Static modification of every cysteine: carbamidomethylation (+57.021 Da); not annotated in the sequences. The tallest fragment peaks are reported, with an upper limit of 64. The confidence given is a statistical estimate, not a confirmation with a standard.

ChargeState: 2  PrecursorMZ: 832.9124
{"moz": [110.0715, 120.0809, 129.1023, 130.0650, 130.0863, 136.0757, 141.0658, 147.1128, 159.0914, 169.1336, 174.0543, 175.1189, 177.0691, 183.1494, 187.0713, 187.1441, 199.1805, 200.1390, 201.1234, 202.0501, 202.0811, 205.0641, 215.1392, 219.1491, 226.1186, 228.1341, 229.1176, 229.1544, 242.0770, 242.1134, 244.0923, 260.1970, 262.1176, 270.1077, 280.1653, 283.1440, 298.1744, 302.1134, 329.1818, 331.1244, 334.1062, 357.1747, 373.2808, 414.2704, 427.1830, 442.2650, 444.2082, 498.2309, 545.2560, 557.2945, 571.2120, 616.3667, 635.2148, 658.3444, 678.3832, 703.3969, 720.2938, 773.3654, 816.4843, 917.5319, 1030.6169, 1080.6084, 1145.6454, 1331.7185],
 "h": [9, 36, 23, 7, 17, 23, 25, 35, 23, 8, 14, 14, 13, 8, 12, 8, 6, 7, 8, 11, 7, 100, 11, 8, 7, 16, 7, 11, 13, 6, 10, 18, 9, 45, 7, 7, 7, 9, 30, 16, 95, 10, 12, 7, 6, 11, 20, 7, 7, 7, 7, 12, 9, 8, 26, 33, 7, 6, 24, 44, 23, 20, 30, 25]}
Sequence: M[Oxidation]GEWDLTLSNELIK (prob. 0.99)
Modified residues: oxidation on M1
Theoretical neutral mass: 1663.8127 Da
Precursor mass error: -1.5 ppm
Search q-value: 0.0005
Source protein: Piwi-like protein Siwi (LOC118265711, A0A2H1VJ96)
Termini: one end was not made by the enzyme
Order taken from the database: M1-G2, N10-E11
Peaks accounted for: 129.1023 -> y1-H2O, 130.0863 -> y1-NH3, 141.0658 -> b2-CH4SO, 147.1128 -> y1, 159.0914 -> imm(W), 177.0691 -> a2, 187.0713 -> int(GE), 187.1441 -> int(LT-CO), 201.1234 -> int(LS), 202.0811 -> int(SN), 205.0641 -> b2, 215.1392 -> int(LT), 229.1176 -> int(DL), 244.0923 -> int(NE), 260.1970 -> y2, 270.1077 -> b3-CH4SO, 302.1134 -> int(WD), 331.1244 -> int(SNE), 334.1062 -> b3, 357.1747 -> int(NEL), 373.2808 -> y3, 444.2082 -> int(LSNE), 571.2120 -> b5-CH4SO, 616.3667 -> y5, 635.2148 -> b5, 703.3969 -> y6, 816.4843 -> y7, 917.5319 -> y8, 1030.6169 -> y9, 1145.6454 -> y10, 1331.7185 -> y11

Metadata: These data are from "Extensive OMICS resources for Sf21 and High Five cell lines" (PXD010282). The study covers Spodoptera frugiperda and Trichoplusia ni. Recorded for this sample: strain: Sf21; material: cells; extract: tryptic peptides, high pH reversed-phase prefractionated; method: MaxQuant Andromeda peak list, HCD FTMS. The protease here was trypsin. Multiply charged fragments may be listed at their singly charged m/z, since the data were charge-deconvoluted.